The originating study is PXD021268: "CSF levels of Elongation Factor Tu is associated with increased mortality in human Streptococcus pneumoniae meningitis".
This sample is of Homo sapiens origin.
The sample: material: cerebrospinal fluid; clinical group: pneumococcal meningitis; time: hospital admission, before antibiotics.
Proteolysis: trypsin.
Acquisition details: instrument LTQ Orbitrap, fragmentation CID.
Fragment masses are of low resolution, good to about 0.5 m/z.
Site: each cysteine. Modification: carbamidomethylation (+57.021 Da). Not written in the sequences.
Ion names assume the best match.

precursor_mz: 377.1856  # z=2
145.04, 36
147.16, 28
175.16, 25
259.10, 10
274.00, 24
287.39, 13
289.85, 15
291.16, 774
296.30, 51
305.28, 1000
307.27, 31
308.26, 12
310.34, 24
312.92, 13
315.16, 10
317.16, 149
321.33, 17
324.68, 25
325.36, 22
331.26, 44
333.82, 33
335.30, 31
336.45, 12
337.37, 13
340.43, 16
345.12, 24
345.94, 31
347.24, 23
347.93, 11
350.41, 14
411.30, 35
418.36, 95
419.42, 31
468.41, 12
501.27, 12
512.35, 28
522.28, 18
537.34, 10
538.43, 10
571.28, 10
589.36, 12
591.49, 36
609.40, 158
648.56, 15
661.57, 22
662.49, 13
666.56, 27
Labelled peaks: 145.04 -> b2 | 147.16 -> y1 | 305.28 -> y5^2 | 310.34 -> y2 | 333.82 -> y6^2 | 411.30 -> y3 | 512.35 -> y4 | 609.40 -> y5 | 666.56 -> y6
Proposed sequence: SGPTTYK [strong]
Precursor error: -18.3 ppm
Share of listed intensity explained: 44%
Bonds covered: 6 of 6
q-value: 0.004
Observed mass: 752.357 Da
Peptide ends: one end was not made by the enzyme